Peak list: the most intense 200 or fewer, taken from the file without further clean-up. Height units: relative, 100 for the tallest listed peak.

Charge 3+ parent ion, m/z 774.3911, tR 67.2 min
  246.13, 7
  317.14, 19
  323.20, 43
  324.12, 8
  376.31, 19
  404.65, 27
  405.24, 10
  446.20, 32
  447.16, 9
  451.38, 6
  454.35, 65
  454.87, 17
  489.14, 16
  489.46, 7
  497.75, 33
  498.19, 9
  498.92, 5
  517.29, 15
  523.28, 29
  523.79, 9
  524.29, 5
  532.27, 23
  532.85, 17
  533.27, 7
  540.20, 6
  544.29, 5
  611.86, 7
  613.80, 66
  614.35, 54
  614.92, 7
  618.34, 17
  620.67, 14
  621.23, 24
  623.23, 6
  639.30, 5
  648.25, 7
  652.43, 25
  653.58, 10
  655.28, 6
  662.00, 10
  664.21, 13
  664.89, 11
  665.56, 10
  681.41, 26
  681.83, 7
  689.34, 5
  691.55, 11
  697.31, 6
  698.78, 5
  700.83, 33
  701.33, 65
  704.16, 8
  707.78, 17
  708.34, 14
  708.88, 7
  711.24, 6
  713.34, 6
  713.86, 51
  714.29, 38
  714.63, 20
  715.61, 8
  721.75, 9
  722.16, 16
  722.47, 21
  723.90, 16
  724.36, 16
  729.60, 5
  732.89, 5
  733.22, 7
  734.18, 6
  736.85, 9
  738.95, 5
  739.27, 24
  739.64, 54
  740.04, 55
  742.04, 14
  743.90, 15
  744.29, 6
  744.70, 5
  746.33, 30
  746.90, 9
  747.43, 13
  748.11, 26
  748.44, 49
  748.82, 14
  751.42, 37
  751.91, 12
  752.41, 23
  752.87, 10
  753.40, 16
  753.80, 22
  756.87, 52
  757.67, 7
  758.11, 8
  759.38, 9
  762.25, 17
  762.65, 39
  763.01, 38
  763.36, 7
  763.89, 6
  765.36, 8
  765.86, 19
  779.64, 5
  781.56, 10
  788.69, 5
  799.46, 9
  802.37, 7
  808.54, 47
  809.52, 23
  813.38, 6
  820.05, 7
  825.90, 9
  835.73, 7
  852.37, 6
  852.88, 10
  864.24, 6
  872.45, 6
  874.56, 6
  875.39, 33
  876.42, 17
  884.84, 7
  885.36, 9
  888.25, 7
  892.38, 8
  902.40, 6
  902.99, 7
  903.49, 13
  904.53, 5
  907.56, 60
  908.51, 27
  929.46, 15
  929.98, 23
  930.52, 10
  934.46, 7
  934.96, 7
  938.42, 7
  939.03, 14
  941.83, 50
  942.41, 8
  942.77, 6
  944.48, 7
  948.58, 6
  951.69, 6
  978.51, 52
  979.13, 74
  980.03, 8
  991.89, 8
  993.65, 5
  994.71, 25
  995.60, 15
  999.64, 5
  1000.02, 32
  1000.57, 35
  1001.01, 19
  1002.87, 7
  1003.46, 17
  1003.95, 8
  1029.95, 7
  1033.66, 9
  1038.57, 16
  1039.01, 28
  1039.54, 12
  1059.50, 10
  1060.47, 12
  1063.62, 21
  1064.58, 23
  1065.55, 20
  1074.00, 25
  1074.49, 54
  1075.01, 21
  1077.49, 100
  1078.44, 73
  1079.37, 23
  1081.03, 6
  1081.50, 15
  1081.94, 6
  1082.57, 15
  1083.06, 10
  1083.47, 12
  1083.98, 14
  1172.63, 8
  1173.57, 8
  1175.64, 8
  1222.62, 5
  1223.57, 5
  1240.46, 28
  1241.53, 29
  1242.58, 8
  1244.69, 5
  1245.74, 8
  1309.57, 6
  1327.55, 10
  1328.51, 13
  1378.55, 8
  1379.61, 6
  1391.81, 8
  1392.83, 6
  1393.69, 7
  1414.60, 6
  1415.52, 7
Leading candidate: [TMTpro]-ALYVGVSSYN[Deamidated]SEQTAEAAR (0.85); [TMTpro]-ALYVGVSSYNSEQ[Deamidated]TAEAAR (0.05)
Modifications: a TMTpro tag on the N-terminus and deamidation on N10; Formula: C94[13C]7H158N24[15N]2O36; Theoretical neutral mass: 2320.1508 Da; Precursor error: +0.3 ppm; Bonds covered: 16 of 18; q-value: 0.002; Source protein: Putative ion channel subunit (KY5_5152c, A0A291QED4); Order not fixed by the main ion series: A1-L2, N10-S11
Assigned peaks for the leading candidate: 246.13 y2, 317.14 y3, 446.20 y4, 447.16 y4 13C, 489.46 b2, 517.29 y5, 613.80 b9-H2O²⁺, 618.34 y6, 652.43 b3, 653.58 b3 13C, 664.21 y12²⁺, 707.78 y13²⁺, 723.90 b11²⁺, 746.33 y7, 751.42 b4, 808.54 b5, 809.52 b5 13C, 875.39 y8, 876.42 y8 13C, 902.99 b14²⁺, 907.56 b6, 908.51 b6 13C, 1038.57 b17²⁺, 1063.62 b8-H2O, 1074.49 b18²⁺, 1077.49 y10, 1078.44 y10 13C, 1240.46 y11, 1244.69 b9, 1327.55 y12, 1414.60 y13

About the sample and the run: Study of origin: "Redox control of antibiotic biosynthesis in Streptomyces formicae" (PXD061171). Species sampled: Streptomyces formicae. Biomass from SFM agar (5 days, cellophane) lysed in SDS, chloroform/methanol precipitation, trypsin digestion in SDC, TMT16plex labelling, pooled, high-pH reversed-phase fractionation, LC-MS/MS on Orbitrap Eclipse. Experimental condition: material: whole-cell biomass; medium: SFM agar; time: 5 days growth. Protease for the digest: trypsin. Measured on Orbitrap Eclipse (CID). Low-resolution MS/MS; allow 0.5 m/z on fragment masses.